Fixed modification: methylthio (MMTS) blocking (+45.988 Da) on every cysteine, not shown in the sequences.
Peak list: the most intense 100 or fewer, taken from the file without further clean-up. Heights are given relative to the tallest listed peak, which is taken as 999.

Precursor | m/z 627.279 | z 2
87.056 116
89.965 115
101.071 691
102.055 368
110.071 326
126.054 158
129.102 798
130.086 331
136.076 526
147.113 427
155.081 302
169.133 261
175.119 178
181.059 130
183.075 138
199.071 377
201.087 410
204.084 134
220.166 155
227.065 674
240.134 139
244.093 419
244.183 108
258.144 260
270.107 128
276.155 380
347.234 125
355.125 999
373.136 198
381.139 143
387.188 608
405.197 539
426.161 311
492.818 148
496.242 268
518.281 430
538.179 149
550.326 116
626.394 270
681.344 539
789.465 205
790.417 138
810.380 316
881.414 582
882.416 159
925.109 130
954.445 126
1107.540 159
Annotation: [(147.11, "y1 +K"), (276.16, "y2 +E"), (405.20, "y3 +E"), (518.28, "y4 +L"), (681.34, "y5 +Y"), (810.38, "y6 +E"), (373.14, "b3 +EDQ"), (129.10, "y1-H2O"), (130.09, "y1-NH3"), (258.14, "y2-H2O"), (387.19, "y3-H2O"), (496.24, "y8-H2O^2+"), (227.07, "b2-H2O"), (355.13, "b3-H2O"), (426.16, "b4-H2O"), (102.06, "a1"), (183.08, "int(AE-H2O)"), (201.09, "int(AE)"), (244.09, "int(DQ)"), (101.07, "imm Q"), (136.08, "imm Y")]
Proposed peptide: EDQAEYLEEK
Match probability: 65%
Other candidates: EDQAEYIEEK (prob. 35%)
Measured neutral mass: 1252.543 Da

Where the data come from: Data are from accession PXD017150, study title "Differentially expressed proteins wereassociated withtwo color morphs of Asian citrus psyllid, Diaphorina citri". Species sampled: Diaphorina citri. The proteins underwent trypsin digestion. Run on Q Exactive.